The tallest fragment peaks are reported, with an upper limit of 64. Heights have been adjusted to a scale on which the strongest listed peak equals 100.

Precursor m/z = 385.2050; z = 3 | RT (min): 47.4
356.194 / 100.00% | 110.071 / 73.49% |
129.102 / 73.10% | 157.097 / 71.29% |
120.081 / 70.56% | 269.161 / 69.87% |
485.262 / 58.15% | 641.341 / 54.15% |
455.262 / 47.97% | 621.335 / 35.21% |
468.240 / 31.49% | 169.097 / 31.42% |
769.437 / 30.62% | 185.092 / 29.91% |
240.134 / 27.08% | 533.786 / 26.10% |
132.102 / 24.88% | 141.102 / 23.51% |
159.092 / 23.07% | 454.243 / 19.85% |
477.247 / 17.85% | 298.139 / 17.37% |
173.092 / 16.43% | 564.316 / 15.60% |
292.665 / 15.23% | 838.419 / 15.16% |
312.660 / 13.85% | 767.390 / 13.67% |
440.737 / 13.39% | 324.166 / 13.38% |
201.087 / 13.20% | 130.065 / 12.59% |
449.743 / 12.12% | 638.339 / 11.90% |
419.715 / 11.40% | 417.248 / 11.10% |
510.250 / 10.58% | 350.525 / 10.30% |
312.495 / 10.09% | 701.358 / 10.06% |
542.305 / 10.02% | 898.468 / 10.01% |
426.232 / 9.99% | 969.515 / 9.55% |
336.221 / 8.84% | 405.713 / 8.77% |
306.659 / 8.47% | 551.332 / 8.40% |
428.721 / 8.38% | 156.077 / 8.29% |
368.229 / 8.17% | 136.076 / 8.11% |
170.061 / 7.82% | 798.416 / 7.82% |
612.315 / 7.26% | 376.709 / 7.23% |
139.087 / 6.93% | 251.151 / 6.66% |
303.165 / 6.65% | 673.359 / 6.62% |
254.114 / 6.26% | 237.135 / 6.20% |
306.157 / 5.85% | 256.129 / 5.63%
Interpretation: SPAEKWSVHI [almost certain]
Elemental formula: C53H80N14O15
Calculated monoisotopic mass: 1152.5928 Da
Intensity explained: 60%
Backbone bonds with an ion: 9 of 9
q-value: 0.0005
Protein: Fascin (FSCN1, Q16658)
Location: 127-136
Observed mass: 1152.593 Da
Order not shown by the fragments: none
Identified fragments: 110.071 imm(H) | 132.102 y1 | 141.102 PA-CO internal | 157.097 a2 | 159.092 imm(W) | 169.097 PA internal | 173.092 AE-CO internal | 185.092 b2 | 201.087 AE internal | 237.135 VH internal | 251.151 y2-H2O | 256.129 b3 | 269.161 y2 | 298.139 PAE internal | 306.157 SVH-H2O internal | 324.166 SVH internal | 356.194 y9^3 | 368.229 y3 | 376.709 y6-NH3^2 | 426.232 PAEK internal | 440.737 y7-H2O^2 | 449.743 y7^2 | 455.262 y4 | 485.262 y8^2 | 510.250 WSVH internal | 533.786 y9^2 | 612.315 PAEKW internal | 641.341 y5 | 769.437 y6 | 969.515 y8

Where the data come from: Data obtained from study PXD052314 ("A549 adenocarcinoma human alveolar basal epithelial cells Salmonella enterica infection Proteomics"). Species in the dataset: Escherichia coli and Homo sapiens. Recorded for this sample: strain: A549; material: cells. The peptides went into the measurement without being digested by a protease. Recorded with HCD fragmentation (instrument: Orbitrap Exploris 480).